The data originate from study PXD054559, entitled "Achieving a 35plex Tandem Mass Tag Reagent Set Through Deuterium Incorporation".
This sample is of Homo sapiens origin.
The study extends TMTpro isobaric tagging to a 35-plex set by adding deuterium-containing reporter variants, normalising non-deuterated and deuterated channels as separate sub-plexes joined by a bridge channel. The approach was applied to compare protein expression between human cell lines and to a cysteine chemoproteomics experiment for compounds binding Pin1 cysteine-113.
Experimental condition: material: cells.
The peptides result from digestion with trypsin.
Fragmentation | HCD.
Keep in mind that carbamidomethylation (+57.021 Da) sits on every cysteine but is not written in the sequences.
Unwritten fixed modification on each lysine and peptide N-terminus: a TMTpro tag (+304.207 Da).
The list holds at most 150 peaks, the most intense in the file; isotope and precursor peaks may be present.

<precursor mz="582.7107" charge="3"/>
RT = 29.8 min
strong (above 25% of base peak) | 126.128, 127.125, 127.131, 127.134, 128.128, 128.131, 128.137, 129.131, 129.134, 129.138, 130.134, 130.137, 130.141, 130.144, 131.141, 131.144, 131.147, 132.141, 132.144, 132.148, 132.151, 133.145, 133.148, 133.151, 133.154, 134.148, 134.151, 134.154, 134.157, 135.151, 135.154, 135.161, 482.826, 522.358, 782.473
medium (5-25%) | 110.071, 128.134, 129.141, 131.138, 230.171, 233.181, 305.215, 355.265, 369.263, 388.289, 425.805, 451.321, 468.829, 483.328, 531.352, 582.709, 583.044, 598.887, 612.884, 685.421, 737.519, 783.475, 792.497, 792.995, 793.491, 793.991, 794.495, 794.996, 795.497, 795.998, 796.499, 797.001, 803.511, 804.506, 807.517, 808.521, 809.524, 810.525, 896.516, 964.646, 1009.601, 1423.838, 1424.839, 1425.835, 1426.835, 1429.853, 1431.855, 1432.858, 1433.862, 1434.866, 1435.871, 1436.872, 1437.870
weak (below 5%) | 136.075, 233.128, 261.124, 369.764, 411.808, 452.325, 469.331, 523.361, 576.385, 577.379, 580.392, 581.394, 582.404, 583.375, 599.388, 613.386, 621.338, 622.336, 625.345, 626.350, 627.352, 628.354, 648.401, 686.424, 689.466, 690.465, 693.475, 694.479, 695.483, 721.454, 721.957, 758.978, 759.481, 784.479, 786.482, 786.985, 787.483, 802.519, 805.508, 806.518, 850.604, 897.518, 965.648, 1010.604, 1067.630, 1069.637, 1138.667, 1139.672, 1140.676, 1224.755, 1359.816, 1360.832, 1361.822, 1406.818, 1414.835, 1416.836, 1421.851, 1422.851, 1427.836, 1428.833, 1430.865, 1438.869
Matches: {"KLNPYAK": "99%"}
Chemical formula: C63[13C]21H139N13[15N]6O19; Error: +4.7 ppm; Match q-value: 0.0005; Measured neutral mass: 1745.110 Da; Peptide ends: one end was not made by the enzyme
Interpreted peaks:
126.128,reporter
127.125,reporter
127.131,reporter
127.134,reporter
128.128,reporter
128.131,reporter
128.134,reporter
128.137,reporter
129.131,reporter
129.134,reporter
129.138,reporter
129.141,reporter
130.134,reporter
130.137,reporter
130.141,reporter
130.144,reporter
131.138,reporter
131.141,reporter
131.144,reporter
131.147,reporter
132.141,reporter
132.144,reporter
132.148,reporter
132.151,reporter
133.145,reporter
133.148,reporter
133.151,reporter
133.154,reporter
134.148,reporter
134.151,reporter
134.154,reporter
134.157,reporter
135.151,reporter
135.154,reporter
135.161,reporter
136.075,immonium Y
305.215,whole tag
369.263,b1^2
369.764,b1^2 13C
425.805,b2^2
451.321,y1
452.325,y1 13C
482.826,b3^2
483.328,b3^2 13C
522.358,y2
523.361,y2 13C
531.352,b4^2
582.709,p^3
583.044,p^3 13C
583.375,p^3 13C2
612.884,b5^2
613.386,b5^2 13C
648.401,b6^2
685.421,y3
686.424,y3 13C
737.519,b1
782.473,y4
783.475,y4 13C
784.479,y4 13C2
850.604,b2
896.516,y5
897.518,y5 13C
964.646,b3
965.648,b3 13C
1009.601,y6
1010.604,y6 13C
1224.755,b5